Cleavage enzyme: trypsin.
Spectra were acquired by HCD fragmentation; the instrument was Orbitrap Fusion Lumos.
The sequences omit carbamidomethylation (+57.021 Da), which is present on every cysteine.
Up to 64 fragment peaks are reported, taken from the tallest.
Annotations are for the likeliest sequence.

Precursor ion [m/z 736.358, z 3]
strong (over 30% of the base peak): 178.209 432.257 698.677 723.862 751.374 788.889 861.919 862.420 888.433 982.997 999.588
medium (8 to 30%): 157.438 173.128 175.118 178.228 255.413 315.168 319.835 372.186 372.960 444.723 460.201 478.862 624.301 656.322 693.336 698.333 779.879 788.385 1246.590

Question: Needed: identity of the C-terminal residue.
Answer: R, arginine.

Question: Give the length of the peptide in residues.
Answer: The peptide is 18 residues long.

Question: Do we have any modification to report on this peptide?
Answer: Modified: yes (acetylation on the N-terminus and a diglycine remnant of ubiquitin on K3).

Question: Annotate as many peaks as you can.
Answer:
  175.118 y1+ +R
  432.257 y4+ +LGS
  751.374 y7+ +GFD
  888.433 y8+ +H
  444.723 y8++
  723.862 y13++
  788.385 y14++ +E
  861.919 y15++ +F
  982.997 y16++ +K(gg)
  698.677 y17+++ +E
  372.186 int. EK(gg)
  788.889 y14++ M+1
  862.420 y15++ M+1

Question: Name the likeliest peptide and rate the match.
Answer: (ac)-AEK(gg)FESLMNIHGFDLGSR (prob. 99%)